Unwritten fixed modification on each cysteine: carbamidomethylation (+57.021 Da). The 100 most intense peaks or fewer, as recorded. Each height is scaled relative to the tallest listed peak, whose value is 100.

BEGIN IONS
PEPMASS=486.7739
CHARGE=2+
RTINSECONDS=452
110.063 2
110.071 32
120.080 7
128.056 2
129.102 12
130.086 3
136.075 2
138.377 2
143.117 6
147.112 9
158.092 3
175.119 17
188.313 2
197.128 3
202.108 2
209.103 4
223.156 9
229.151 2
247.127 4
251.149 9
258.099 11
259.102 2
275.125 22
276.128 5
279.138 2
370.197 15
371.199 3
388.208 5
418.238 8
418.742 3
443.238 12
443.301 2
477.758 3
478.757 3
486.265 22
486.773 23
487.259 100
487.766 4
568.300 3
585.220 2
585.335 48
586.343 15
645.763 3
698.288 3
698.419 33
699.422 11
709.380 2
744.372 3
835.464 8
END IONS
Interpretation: HHIPVVDR
Conf.: fairly high, 95%
PTMs: none; Precursor error: +3.2 ppm; Matched intensity: 53%; Cleavages seen: 4 of 7; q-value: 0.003; From protein: Ribosome biogenesis protein BMS1 homolog (BMS1, Q14692); Location: 68-75; Precursor neutral mass: 971.533 Da
Peak assignments: 110.071 -> imm. H | 158.092 -> y1-17 | 175.119 -> y1 | 197.128 -> PV internal | 223.156 -> HI-28 internal | 247.127 -> a2 | 251.149 -> HI internal | 275.125 -> b2 | 276.128 -> b2 isotope | 370.197 -> b3-18 | 371.199 -> b3-18 isotope | 388.208 -> b3 | 418.238 -> y7^2+ | 418.742 -> y7^2+ isotope | 486.773 -> p^2+ | 585.335 -> y5 | 586.343 -> y5 isotope | 698.419 -> y6 | 699.422 -> y6 isotope

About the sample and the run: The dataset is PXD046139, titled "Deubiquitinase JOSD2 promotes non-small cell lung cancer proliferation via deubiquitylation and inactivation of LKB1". Sampled organism(s): Homo sapiens. Sample conditions: material: cell lysate affinity pull-down. Protease for the digest: trypsin. Instrument = Q Exactive Plus; fragmentation = HCD.